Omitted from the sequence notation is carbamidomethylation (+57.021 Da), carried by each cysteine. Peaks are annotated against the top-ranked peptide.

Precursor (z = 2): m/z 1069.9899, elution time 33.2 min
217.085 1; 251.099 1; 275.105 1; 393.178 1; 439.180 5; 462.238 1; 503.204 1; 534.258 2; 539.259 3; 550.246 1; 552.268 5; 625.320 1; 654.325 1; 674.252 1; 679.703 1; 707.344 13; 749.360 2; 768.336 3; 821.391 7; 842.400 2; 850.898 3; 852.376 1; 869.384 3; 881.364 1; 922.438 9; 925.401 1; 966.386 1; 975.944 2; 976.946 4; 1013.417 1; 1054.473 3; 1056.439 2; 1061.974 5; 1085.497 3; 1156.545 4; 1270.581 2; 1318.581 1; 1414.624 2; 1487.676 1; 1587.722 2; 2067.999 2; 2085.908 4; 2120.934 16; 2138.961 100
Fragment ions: 539.259 [y4] | 707.344 [y6] | 821.391 [y7] | 922.438 [y8] | 1085.497 [y9] | 1156.545 [y10] | 1270.581 [y11] | 1587.722 [y14] | 850.898 [y15^2] | 975.944 [y17^2] | 439.180 [b4] | 552.268 [b5] | 768.336 [b7] | 869.384 [b8] | 1054.473 [b10] | 1318.581 [b12] | 842.400 [y15-17^2] | 534.258 [b5-18] | 1414.624 [b13-18] | 2138.961 [parent]
Call: TSSYLTDTNAYTNPANYSR
Probability correct: 99%
Runners-up: none
Chemical formula: C91H135N25O35 | Theoretical neutral mass: 2137.9552 Da | Mass error: +4.7 ppm | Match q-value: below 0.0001 | Source protein: SusC-like TonB-dependent receptor (Fjoh_4671, A5FAV4) | Protein's organism: Flavobacterium johnsoniae | Stretches of unproven order: T1-S2, S3-Y4, T6-D7, P14-A15, N16-R19

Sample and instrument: Derived from Flavobacterium johnsoniae. The digestion used trypsin. Run on timsTOF Pro.